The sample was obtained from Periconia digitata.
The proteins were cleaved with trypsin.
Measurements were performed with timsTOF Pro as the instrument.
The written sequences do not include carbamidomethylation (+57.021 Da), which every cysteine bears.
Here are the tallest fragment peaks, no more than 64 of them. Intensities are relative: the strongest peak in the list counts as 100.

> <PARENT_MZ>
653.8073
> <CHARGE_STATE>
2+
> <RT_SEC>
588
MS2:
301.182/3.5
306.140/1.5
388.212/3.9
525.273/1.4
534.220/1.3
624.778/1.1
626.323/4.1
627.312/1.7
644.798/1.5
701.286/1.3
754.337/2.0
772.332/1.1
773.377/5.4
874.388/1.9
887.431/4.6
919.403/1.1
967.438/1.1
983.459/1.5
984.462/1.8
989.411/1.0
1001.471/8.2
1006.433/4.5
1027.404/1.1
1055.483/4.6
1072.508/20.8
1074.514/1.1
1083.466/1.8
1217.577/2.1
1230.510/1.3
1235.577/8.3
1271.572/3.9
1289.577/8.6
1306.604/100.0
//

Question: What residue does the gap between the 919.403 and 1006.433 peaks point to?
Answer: Here the gap is 87.030, a match for serine (S) with its residue mass of 87.032.

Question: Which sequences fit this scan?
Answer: AYANNFTHSPGK
Reliability: confident, 99%

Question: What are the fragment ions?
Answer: 301.18 y3+ | 306.14 b3+ | 388.21 y4+ | 525.27 y5+ | 534.22 b5+ | 626.32 y6+ | 644.80 parent-H2O++ | 773.38 y7+ | 887.43 y8+ | 919.40 b8+ | 983.46 y9-H2O+ | 984.46 y9-NH3+ | 989.41 b9-NH3+ | 1001.47 y9+ | 1006.43 b9+ | 1055.48 y10-NH3+ | 1072.51 y10+ | 1217.58 y11-H2O+ | 1235.58 y11+ | 1306.60 parent+